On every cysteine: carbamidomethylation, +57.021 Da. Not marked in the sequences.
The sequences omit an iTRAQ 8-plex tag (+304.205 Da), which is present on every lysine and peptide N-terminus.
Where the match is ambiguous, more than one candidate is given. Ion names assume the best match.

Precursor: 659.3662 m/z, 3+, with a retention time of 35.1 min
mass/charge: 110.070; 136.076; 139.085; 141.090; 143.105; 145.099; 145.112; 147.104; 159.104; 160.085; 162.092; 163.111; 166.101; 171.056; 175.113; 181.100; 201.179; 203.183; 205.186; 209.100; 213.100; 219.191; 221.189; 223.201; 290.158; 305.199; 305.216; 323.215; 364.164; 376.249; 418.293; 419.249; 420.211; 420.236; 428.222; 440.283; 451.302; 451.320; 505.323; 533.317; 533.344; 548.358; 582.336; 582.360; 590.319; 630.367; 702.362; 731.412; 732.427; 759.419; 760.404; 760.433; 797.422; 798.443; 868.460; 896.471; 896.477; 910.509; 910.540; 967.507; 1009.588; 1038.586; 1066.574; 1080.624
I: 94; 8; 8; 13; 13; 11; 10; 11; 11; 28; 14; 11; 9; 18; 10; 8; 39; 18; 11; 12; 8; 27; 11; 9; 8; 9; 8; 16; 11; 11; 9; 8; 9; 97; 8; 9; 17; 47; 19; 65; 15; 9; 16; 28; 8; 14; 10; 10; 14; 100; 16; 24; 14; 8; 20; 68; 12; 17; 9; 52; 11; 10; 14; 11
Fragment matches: 451.320 = y1; 305.199 = y3++; 967.507 = y7; 1066.574 = y8; 420.236 = b1; 797.422 = b4; 910.509 = b5; 1009.588 = b6; 136.076 = imm(Y)
Leading candidate: DYTLIVGM[Oxidation]PGTGK
Conf.: 90%
Mods: oxidation on M8; Molecular formula: C74[13C]14H146N20[15N]2O26S; Error: -7.2 ppm; Bonds covered: 6 of 12; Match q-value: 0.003; Source protein: DNA replication ATP-dependent helicase/nuclease DNA2 (Dna2, Q6ZQJ5); Taxon: Mus musculus; Observed mass: 1975.077 Da; Residues whose order the peaks leave open: Y2-L4, G7-G10, T11-G12

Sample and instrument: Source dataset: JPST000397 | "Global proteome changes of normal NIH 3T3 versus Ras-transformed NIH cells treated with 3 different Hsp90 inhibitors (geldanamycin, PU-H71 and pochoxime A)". The sample derives from Mus musculus. Conditions of this sample: material: cultured fibroblast cells; time: 24 h treatment; medium: DMEM with 10% fetal bovine serum; mixed in run: normal NIH-3T3 and Ras-transformed NIH-3T3 cells treated with vehicle (DMSO), geldanamycin, PU-H71 or pochoxime A. Proteolysis: trypsin. The instrument was TripleTOF 5600.